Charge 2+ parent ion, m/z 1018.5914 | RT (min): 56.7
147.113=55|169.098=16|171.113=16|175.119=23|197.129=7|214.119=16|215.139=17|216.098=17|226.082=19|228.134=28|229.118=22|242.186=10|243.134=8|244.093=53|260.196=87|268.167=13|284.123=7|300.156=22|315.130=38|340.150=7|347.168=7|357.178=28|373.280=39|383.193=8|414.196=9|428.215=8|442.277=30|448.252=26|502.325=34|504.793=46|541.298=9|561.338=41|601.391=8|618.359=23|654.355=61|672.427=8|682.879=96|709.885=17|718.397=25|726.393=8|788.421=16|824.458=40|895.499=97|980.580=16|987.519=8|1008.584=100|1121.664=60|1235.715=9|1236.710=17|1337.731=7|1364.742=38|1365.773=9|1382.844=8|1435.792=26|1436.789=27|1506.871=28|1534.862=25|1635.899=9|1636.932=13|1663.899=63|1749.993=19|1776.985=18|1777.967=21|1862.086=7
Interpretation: ATLRPDAVAILNEAVEILK
Estimated confidence: 0.99
Modifications: none; Monoisotopic mass: 2035.1677 Da; Error: +0.2 ppm; Share of listed intensity explained: 86%; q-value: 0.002; Stretches of unproven order: A1-R4, P5-D6, A7-V8
Peak annotations:
147.113=55 y1|169.098=16 n/a|171.113=16 int(AV)|175.119=23 n/a|197.129=7 int(TL-H2O)|214.119=16 n/a|215.139=17 int(TL)|216.098=17 int(NE-CO)|226.082=19 int(NE-H2O)|228.134=28 int(LN)|229.118=22 int(VE)|242.186=10 y2-H2O|243.134=8 int(EI)|244.093=53 int(NE)|260.196=87 y2|268.167=13 b3-H2O|284.123=7 int(PDA)|300.156=22 int(EAV)|315.130=38 int(NEA)|340.150=7 n/a|347.168=7 n/a|357.178=28 int(LNE)|373.280=39 y3|383.193=8 int(PDAV)|414.196=9 int(NEAV)|428.215=8 int(LNEA)|442.277=30 b4|448.252=26 b9 2+|502.325=34 y4|504.793=46 b10 2+|541.298=9 n/a|561.338=41 b11 2+|601.391=8 y5|618.359=23 b12 2+|654.355=61 b6|672.427=8 y6|682.879=96 b13 2+|709.885=17 b14-NH3 2+|718.397=25 b14 2+|726.393=8 n/a|788.421=16 n/a|824.458=40 b8|895.499=97 b9|980.580=16 n/a|987.519=8 n/a|1008.584=100 b10|1121.664=60 b11|1235.715=9 b12|1236.710=17 n/a|1337.731=7 n/a|1364.742=38 b13|1365.773=9 n/a|1382.844=8 n/a|1435.792=26 b14|1436.789=27 b14 13C|1506.871=28 a15|1534.862=25 b15|1635.899=9 a16|1636.932=13 n/a|1663.899=63 b16|1749.993=19 n/a|1776.985=18 b17|1777.967=21 n/a|1862.086=7 n/a

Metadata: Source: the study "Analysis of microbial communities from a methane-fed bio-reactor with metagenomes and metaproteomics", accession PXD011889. Urea lysis with sonication, reduction/alkylation, two-step trypsin digestion, high-pH reverse-phase fractionation pooled into four fractions; nanoLC (EASY-nLC 1000) C18 gradient, NSI, Q Exactive Plus data-dependent MS/MS (top 20). Recorded for this sample: organism: bioreactor microbial community (Methylocystis, Pseudoxanthomonas, Meiothermus); treatment: methane with selenate as electron acceptor. Digestion protease: trypsin. Fragment spectra were generated by HCD and measured on Q Exactive Plus.